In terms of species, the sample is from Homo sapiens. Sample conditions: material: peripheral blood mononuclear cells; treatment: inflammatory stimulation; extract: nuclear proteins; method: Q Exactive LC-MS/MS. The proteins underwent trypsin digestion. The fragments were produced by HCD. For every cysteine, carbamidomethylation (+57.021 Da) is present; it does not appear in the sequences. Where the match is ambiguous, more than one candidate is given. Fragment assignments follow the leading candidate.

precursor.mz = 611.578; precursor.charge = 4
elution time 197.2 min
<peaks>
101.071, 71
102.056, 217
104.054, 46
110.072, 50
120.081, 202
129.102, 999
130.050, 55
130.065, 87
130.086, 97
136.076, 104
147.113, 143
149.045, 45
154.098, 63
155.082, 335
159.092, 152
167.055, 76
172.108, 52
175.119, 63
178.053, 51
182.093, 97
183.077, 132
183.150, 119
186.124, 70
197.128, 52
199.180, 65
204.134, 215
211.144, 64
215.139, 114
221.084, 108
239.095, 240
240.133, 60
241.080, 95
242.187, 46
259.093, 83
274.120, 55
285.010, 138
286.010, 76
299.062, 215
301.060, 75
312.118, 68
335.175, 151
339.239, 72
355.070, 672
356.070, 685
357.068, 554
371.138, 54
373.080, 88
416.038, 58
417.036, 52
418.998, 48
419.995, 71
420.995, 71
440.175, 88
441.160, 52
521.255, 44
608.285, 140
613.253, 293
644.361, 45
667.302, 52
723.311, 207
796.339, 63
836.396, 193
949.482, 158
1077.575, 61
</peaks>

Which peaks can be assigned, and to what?
a1+ at 101.07; imm. E at 102.06; imm. M at 104.05; y1-H2O+ at 129.10; y1-NH3+ at 130.09; y1+ at 147.11; imm. W at 159.09; a2+ at 172.11; b2-H2O+ at 182.09; b2-NH3+ at 183.08; y2-H2O+ at 186.12; y2+ at 204.13; b3-NH3+ at 312.12; y3+ at 335.18; internal-PLK at 339.24; b4-H2O+ at 440.18; b4-NH3+ at 441.16; y4+ at 521.26; y5+ at 608.29; y11++ at 644.36; b6-H2O+ at 667.30; y6+ at 723.31; y7+ at 836.40; y8+ at 949.48; y9+ at 1077.58

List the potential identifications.
QAEELNEKLTPLKLIDSWMGK (prob. 0.99)

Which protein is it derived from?
ATP-dependent DNA helicase Q1 (RECQL, P46063), residues 502 to 522.

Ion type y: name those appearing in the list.
y1, y2, y3, y4, y5, y6, y7, y8, y9 and y11.